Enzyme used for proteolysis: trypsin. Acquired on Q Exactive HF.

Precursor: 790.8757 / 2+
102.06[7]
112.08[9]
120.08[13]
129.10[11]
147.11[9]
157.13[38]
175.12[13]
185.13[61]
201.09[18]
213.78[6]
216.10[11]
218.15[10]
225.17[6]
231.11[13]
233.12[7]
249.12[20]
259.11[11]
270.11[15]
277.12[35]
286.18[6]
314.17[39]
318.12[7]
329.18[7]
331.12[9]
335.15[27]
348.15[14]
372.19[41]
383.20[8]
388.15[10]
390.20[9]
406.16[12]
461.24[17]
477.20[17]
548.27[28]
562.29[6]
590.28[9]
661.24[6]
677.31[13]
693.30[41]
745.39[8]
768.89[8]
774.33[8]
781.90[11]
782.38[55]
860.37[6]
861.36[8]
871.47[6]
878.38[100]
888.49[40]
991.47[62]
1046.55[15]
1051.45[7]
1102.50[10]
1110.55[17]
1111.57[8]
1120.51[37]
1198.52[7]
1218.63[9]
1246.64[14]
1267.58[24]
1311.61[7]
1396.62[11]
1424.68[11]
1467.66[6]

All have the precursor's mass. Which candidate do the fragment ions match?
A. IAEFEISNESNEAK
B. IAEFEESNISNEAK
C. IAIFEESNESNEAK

It's A: IAEFEISNESNEAK. Matches (b and y ions) = 14 for A, 12 for B and 10 for C.

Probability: 0.99
Marked peaks:
Imm-E 102.06
Imm-F 120.08
y1-H2O 129.10
y1 147.11
a2 157.13
b2 185.13
int(AE) 201.09
y2 218.15
int(EF-CO) 249.12
int(EF-H2O) 259.11
int(EF) 277.12
a3 286.18
b3 314.17
y3-H2O 329.18
int(SNE) 331.12
int(AEF) 348.15
int(EFE-H2O) 388.15
int(FEI) 390.20
int(EFE) 406.16
b4 461.24
int(AEFE) 477.20
y5 548.27
a5 562.29
b5 590.28
y6 677.31
y7-NH3 774.33
y8-H2O 860.37
y8-NH3 861.36
y8 878.38
y9 991.47
b10-H2O 1102.50
b10 1120.51
y11 1267.58
y12 1396.62
y13 1467.66